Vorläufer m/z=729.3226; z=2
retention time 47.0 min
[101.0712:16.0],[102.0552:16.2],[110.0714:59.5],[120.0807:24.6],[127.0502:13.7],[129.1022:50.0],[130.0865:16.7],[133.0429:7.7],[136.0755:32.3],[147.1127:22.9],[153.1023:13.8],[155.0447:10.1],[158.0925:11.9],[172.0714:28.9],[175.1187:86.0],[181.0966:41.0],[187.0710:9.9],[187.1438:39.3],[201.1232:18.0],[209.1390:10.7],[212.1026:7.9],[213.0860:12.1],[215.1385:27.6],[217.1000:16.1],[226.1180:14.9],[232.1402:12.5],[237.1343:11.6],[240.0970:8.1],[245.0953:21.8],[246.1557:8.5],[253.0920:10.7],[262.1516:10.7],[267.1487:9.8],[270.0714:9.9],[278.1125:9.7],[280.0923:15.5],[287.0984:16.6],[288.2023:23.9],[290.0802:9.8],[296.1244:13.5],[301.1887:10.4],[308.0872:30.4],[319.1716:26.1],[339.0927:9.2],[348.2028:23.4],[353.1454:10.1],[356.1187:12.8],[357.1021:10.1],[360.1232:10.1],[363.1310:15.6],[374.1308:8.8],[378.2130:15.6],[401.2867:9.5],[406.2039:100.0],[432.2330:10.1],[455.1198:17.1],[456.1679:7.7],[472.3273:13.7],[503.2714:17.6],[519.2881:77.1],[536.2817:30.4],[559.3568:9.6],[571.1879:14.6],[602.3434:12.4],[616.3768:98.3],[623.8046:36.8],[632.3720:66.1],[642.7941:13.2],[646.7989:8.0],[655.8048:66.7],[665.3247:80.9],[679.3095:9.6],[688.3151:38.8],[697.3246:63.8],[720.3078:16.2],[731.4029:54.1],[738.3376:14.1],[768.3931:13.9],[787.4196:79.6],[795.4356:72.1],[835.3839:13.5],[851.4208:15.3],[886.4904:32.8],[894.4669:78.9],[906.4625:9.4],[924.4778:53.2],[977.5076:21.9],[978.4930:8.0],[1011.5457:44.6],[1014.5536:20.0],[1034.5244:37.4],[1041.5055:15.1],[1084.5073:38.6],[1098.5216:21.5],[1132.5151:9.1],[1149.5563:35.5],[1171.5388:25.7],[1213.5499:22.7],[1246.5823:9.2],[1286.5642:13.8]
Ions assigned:
175.1187	y1
232.1402	y2
319.1716	y3
406.2039	y4
519.2881	y5
632.3720	y6
795.4356	y7
924.4778	y8
1084.5073	y9
1171.5388	y10
1286.5642	y11
172.0714	b2
287.0984	b3
374.1308	b4
158.0925	y1-NH3
906.4625	y8-H2O
155.0447	b2-NH3
270.0714	b3-NH3
356.1187	b4-H2O
357.1021	b4-NH3
720.3078	p-H2O^2+
102.0552	immonium E
133.0429	immonium C(cam)
136.0755	immonium Y
Peptide candidates:
  GNDSC[Carbamidomethyl]EYLLSSGR, 99%
Mods: carbamidomethylation on C5 | Elemental formula: C58H92N18O24S | Calculated mass: 1456.6253 Da | Bonds covered: 11 of 12 | Protein's organism: Homo sapiens | Neutral mass: 1456.631 Da | Stretches of unproven order: G1-N2

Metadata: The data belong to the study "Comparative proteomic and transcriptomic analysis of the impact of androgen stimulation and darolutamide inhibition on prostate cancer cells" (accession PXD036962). The sample originates from Homo sapiens. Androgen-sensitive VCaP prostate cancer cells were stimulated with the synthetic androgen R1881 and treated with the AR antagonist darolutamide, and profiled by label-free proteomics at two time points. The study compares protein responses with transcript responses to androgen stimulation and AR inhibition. Sample details: strain: VCaP; material: prostate cancer cell line. The peptides result from digestion with trypsin. The instrument in this experiment was Q Exactive Plus; ions were fragmented by HCD.